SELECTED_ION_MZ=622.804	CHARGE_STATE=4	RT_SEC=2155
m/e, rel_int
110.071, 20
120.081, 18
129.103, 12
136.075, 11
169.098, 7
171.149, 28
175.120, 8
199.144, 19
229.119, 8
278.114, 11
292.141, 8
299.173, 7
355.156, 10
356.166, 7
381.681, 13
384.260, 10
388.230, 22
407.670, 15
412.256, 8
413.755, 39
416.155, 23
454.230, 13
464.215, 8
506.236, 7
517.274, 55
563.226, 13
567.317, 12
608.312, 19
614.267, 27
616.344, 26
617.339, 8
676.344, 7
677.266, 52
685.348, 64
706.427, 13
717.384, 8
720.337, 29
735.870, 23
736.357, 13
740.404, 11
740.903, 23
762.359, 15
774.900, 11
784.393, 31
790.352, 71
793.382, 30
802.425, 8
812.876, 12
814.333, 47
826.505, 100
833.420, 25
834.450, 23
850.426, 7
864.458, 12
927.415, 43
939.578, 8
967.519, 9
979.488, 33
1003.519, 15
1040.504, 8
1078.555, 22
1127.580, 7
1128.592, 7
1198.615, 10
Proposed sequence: DYHFNIIDTPGHVDFTVEVNR [confident, 99%]
Monoisotopic mass: 2487.1819 Da | Backbone bonds with an ion: 16 of 20 | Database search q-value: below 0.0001 | From protein: Elongation factor G (fusA, F0REZ0) | Residues: 85-105 | Taxon: Cellulophaga lytica
Fragment assignments:
ion	m/z
imm H	110.071
imm F	120.081
imm Y	136.075
y1	175.120
int. ID	229.119
int. PGH	292.141
y3	388.230
b3	416.155
int. PGHVD	506.236
y4	517.274
b4	563.226
y10++	608.312
y5	616.344
y12-H2O++	676.344
b5	677.266
y12++	685.348
y6	717.384
y13++	735.870
a6	762.359
b6	790.352
y14++	793.382
b14++	812.876
y7	864.458
y8	979.488
y9	1078.555

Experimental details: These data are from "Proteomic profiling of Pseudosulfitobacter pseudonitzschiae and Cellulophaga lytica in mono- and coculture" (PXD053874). Species listed for the study: Cellulophaga lytica and Pseudosulfitobacter pseudonitzschiae. Digest: trypsin. How were the spectra acquired? On Orbitrap Exploris 480, using HCD.